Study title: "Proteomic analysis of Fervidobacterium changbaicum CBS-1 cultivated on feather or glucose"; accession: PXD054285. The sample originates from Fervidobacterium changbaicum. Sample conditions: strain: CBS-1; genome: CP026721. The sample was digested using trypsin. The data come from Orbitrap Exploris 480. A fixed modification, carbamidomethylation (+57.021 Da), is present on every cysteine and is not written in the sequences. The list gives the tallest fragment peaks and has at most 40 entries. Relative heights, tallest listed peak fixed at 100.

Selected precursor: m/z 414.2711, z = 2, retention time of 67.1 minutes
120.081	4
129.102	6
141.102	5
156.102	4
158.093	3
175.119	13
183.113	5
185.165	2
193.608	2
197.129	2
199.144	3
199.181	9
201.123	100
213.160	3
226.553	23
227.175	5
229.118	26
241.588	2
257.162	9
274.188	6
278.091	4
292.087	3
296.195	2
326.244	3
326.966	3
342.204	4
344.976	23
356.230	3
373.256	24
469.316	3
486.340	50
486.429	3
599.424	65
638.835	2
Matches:
- DIILVVR: firm, 99%
Elemental formula: C38H70N10O10
Monoisotopic mass: 826.5276 Da
Precursor error: +0.0 ppm
Intensity explained: 78%
Cleavages seen: 5 of 6
Measured neutral mass: 826.528 Da
What each peak is:
120.081	4 = none
129.102	6 = none
141.102	5 = none
156.102	4 = none
158.093	3 = y1-NH3+
175.119	13 = y1+
183.113	5 = none
185.165	2 = internal LV-CO
193.608	2 = none
197.129	2 = none
199.144	3 = internal VV
199.181	9 = internal II-CO
201.123	100 = a2+
213.160	3 = internal LV
226.553	23 = none
227.175	5 = internal II
229.118	26 = b2+
241.588	2 = none
257.162	9 = y2-NH3+
274.188	6 = y2+
278.091	4 = none
292.087	3 = none
296.195	2 = none
326.244	3 = internal ILV
326.966	3 = none
342.204	4 = b3+
344.976	23 = none
356.230	3 = y3-NH3+
373.256	24 = y3+
469.316	3 = y4-NH3+
486.340	50 = y4+
486.429	3 = none
599.424	65 = y5+
638.835	2 = none